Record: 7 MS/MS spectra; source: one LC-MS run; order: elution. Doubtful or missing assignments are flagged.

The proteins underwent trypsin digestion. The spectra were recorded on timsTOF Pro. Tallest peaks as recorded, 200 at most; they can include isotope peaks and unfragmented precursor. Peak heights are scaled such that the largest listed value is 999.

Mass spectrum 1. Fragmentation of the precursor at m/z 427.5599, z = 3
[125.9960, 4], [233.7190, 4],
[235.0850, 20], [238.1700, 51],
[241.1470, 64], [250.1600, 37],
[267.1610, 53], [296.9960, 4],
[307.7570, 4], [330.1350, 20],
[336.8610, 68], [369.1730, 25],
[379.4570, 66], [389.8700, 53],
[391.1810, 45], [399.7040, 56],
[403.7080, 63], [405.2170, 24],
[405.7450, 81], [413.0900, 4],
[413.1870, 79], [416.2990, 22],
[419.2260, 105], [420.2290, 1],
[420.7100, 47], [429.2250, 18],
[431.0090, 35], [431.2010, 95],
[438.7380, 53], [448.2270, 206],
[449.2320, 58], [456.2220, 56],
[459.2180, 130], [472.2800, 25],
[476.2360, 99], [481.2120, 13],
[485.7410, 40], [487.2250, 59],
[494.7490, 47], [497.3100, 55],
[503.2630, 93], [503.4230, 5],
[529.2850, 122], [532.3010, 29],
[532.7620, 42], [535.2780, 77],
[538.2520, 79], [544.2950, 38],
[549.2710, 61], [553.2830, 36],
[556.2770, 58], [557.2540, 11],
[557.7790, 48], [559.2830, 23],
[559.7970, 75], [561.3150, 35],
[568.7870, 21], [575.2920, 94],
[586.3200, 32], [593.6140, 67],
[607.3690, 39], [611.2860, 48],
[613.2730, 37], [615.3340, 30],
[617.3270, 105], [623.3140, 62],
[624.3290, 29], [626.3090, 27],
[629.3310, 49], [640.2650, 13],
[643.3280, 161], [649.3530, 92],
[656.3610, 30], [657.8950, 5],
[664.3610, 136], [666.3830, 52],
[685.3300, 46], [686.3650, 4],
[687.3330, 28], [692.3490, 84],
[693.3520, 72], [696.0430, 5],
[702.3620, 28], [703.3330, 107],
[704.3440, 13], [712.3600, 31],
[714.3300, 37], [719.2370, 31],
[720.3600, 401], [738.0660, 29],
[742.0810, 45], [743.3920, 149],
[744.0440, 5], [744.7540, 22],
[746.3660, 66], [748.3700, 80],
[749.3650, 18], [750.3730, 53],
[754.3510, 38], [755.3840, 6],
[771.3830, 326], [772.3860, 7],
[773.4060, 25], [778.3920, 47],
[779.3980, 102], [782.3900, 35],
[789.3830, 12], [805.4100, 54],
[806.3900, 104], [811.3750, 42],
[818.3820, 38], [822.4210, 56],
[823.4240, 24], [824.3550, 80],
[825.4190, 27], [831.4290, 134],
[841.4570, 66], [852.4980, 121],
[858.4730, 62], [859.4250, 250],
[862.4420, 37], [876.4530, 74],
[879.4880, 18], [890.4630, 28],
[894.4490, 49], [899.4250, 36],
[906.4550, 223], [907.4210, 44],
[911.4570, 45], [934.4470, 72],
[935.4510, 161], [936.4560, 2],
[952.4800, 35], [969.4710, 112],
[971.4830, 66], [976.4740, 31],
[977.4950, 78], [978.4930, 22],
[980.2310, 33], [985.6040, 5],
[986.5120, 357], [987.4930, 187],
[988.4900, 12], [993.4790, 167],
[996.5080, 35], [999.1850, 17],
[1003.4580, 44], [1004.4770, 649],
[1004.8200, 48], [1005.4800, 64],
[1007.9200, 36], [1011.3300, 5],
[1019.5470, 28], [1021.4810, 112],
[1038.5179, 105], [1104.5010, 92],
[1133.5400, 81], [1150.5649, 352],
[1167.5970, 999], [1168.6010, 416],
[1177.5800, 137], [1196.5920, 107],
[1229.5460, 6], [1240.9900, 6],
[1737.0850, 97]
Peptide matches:
1. IYQRPFGGQSK, 0.40
Ion assignments: {"1167.5970": "y10", "1168.6010": "y10 iso1", "720.3600": "y7", "986.5120": "y9-H2O", "1150.5649": "y10-NH3", "859.4250": "y8-NH3", "448.2270": "YQR internal", "987.4930": "y9-NH3", "459.2180": "y5-NH3", "529.2850": "QRPF internal", "703.3330": "y7-NH3", "419.2260": "y4", "575.2920": "y10-H2O²⁺", "876.4530": "y8", "858.4730": "y8-H2O", "623.3140": "y6", "449.2320": "YQR internal iso1", "389.8700": "y10³⁺", "438.7380": "y8²⁺", "544.2950": "b4-NH3", "862.4420": "b7", "561.3150": "b4", "702.3620": "y7-H2O", "405.2170": "b3", "559.2830": "b10-NH3²⁺", "988.4900": "y9-NH3 iso1", "420.2290": "y4 iso1"}

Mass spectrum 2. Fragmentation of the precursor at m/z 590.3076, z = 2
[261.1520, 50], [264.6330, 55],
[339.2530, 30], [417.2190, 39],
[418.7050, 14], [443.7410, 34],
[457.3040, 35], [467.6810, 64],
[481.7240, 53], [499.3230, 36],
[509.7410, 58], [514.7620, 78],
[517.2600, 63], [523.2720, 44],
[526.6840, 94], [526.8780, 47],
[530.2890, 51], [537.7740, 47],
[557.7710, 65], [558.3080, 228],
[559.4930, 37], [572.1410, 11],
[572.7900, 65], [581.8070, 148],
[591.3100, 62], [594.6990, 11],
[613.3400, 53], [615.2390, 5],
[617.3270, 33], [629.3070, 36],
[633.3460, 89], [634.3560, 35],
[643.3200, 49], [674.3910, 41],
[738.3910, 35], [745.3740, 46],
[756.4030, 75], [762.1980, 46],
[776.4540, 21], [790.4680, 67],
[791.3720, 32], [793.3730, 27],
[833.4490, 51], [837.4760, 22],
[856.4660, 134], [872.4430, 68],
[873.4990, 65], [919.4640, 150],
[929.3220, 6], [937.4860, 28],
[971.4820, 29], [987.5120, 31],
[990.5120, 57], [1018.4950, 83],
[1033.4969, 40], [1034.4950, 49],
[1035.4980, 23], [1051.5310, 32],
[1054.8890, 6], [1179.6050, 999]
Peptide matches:
1. EIM(ox)RPLYNK, 0.80
Ion assignments: {"1179.6050": "precursor", "558.3080": "precursor-CH4SO²⁺", "919.4640": "b7", "581.8070": "precursor-NH3²⁺", "756.4030": "b6", "790.4680": "y6", "517.2600": "b8²⁺", "264.6330": "b4-H2O²⁺", "261.1520": "y2", "643.3200": "b5", "1034.4950": "b8 iso1", "1033.4969": "b8", "738.3910": "b6-H2O", "617.3270": "y5-NH3", "937.4860": "y7", "1035.4980": "b8 iso2"}

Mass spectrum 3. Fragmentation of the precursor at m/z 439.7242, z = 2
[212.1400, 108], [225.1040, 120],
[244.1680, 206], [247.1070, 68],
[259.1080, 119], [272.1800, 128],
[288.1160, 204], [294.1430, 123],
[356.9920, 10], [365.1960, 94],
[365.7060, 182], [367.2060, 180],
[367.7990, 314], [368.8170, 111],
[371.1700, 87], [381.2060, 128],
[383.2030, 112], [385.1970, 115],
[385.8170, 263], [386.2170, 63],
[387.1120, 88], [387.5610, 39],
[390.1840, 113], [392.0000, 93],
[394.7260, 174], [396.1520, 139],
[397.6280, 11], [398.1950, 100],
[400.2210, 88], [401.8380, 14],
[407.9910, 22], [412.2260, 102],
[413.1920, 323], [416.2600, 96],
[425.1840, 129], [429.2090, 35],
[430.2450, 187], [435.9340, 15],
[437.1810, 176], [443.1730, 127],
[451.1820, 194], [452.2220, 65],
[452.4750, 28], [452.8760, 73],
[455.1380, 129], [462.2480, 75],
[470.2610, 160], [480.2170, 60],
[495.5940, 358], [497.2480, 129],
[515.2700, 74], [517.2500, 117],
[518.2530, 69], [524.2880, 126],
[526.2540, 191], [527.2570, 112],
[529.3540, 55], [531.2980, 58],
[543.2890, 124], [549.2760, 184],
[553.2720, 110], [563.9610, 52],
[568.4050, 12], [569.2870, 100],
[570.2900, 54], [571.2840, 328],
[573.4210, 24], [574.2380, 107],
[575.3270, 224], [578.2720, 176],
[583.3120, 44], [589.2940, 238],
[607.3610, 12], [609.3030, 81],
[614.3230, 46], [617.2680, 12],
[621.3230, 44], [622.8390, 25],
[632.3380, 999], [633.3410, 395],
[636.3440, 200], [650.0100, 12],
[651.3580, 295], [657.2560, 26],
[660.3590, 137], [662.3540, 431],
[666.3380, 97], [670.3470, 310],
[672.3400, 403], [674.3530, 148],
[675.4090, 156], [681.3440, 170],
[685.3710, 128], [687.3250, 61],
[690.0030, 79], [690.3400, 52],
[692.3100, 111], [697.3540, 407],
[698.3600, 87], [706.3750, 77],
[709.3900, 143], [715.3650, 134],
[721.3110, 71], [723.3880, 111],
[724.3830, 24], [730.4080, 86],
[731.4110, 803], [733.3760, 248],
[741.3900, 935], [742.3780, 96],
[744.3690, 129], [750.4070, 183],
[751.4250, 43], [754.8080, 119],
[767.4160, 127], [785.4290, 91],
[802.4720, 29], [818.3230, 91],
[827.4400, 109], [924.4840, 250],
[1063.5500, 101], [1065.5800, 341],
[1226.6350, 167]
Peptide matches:
1. M(ox)VTTWPK, 0.75
Ion assignments: {"632.3380": "y5", "731.4110": "y6", "633.3410": "y5 iso1", "244.1680": "y2", "430.2450": "y3", "247.1070": "b2", "531.2980": "y4", "614.3230": "y5-H2O", "617.2680": "b5-H2O"}

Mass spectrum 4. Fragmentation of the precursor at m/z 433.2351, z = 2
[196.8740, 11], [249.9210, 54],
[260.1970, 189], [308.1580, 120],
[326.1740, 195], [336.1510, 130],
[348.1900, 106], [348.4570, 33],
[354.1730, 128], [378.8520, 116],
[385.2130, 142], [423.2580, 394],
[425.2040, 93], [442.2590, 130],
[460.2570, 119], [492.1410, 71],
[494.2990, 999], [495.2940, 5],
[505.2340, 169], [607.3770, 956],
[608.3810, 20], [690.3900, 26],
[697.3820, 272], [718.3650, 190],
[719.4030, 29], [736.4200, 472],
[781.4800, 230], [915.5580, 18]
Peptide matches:
1. EELAYLK, 0.90
Chemical formula: C40H64N8O13; Precursor mass error: -4.2 ppm; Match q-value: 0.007
Ion assignments: {"494.2990": "y4", "607.3770": "y5", "736.4200": "y6", "423.2580": "y3", "260.1970": "y2", "348.1900": "LAY internal", "425.2040": "b4-H2O", "719.4030": "y6-NH3", "608.3810": "y5 iso1"}

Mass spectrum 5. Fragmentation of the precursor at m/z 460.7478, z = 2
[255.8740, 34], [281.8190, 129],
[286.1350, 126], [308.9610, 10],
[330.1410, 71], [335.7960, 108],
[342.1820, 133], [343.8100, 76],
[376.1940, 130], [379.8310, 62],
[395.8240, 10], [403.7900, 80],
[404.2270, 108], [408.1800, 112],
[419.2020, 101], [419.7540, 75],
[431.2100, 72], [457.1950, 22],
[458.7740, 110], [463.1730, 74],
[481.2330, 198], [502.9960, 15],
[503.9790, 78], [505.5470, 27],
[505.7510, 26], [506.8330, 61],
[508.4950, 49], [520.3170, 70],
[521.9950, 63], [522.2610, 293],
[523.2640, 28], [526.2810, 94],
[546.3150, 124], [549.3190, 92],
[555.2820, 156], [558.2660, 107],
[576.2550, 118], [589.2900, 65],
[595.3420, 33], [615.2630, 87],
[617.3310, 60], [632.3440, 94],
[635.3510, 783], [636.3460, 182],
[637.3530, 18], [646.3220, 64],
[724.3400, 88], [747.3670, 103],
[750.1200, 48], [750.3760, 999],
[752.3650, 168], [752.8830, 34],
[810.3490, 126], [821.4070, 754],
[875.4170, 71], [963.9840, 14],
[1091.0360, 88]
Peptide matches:
1. VADLFEAR, 0.65
Ion assignments: {"750.3760": "y6", "635.3510": "y5", "821.4070": "y7", "522.2610": "y4", "286.1350": "b3", "617.3310": "y5-H2O", "523.2640": "y4 iso1"}

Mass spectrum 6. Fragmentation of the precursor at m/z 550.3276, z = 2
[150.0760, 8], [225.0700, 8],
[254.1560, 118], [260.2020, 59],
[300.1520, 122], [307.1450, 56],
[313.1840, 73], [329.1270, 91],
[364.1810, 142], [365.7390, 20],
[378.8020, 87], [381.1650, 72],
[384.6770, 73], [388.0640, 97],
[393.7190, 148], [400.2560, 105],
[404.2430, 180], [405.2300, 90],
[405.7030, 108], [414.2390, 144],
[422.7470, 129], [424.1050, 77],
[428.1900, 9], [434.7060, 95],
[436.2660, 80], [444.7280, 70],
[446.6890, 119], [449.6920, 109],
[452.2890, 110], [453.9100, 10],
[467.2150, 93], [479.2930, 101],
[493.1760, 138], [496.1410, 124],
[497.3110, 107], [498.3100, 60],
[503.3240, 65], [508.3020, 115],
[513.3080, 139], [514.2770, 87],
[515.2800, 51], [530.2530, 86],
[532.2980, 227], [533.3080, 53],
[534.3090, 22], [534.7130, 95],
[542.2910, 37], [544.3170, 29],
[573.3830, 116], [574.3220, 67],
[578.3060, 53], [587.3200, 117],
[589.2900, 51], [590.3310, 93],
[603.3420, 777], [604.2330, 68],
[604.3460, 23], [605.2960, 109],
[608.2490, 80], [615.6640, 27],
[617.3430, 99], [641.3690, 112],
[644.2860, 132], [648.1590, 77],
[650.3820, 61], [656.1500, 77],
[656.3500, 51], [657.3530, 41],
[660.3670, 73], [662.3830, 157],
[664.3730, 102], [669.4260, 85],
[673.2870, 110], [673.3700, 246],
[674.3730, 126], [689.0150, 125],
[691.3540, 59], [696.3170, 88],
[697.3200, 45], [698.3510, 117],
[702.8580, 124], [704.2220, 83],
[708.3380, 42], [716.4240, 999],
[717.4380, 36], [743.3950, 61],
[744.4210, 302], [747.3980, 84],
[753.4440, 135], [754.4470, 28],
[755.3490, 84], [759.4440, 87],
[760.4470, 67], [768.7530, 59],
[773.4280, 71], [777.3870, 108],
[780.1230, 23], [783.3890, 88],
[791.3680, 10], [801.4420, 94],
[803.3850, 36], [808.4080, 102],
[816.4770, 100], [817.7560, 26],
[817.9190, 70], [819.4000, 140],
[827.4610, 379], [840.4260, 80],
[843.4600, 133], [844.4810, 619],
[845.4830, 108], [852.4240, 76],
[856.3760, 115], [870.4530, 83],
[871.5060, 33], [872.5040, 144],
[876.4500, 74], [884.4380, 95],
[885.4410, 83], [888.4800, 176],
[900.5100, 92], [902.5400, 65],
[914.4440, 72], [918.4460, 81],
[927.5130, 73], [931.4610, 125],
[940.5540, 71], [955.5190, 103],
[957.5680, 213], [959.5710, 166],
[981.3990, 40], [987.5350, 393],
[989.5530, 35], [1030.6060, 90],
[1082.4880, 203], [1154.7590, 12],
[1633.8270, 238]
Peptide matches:
1. AALQLAQSGLK, 0.85
Chemical formula: C48H86N14O15; Precursor mass error: +0.9 ppm; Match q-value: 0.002
Ion assignments: {"716.4240": "y7", "603.3420": "y6", "844.4810": "y8", "827.4610": "y8-NH3", "532.2980": "y5", "957.5680": "y9", "404.2430": "y4", "414.2390": "y8-NH3²⁺", "422.7470": "y8²⁺", "845.4830": "y8 iso1", "497.3110": "b5", "479.2930": "y9²⁺", "313.1840": "ALQ internal", "940.5540": "y9-NH3", "498.3100": "b5 iso1", "604.3460": "y6 iso1"}

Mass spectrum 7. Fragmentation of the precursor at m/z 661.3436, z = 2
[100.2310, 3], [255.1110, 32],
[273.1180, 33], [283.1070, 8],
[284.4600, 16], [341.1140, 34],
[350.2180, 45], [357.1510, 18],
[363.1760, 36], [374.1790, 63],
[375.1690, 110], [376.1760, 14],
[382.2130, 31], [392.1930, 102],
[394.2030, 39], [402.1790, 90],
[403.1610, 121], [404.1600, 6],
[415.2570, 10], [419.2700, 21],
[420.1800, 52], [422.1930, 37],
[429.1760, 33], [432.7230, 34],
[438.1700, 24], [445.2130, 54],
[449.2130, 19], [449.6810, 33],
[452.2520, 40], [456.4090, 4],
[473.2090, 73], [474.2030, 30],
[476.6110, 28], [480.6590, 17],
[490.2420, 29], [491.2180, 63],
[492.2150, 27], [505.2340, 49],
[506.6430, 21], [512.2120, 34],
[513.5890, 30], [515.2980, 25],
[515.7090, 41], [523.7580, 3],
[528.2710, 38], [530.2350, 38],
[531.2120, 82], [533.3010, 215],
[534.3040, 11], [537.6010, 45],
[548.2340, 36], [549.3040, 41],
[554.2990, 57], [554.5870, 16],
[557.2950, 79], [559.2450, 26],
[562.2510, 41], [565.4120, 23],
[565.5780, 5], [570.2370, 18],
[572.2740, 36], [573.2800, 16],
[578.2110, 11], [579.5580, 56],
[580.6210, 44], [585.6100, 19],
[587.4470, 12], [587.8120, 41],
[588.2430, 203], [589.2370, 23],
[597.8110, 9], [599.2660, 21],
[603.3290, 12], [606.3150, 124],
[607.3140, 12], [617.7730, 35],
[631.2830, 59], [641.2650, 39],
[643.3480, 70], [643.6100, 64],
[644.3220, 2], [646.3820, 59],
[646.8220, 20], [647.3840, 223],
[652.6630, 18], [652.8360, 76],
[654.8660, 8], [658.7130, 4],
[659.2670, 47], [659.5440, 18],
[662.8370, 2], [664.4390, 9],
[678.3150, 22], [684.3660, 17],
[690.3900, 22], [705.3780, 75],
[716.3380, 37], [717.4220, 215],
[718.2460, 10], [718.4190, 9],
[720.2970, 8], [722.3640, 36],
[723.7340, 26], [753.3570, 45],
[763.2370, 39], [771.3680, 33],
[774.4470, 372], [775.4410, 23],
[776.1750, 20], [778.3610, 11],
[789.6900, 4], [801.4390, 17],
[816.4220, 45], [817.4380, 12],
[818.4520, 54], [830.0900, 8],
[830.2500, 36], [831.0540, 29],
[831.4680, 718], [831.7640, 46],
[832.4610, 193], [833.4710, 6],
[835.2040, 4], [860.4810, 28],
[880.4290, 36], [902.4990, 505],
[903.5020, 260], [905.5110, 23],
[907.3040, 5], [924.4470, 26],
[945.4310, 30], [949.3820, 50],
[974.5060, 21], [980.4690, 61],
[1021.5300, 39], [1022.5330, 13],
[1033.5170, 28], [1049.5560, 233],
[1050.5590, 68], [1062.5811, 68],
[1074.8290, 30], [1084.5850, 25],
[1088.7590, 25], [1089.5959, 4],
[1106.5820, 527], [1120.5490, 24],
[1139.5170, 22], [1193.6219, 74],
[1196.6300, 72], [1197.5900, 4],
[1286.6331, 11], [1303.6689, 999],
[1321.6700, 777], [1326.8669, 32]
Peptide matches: unidentified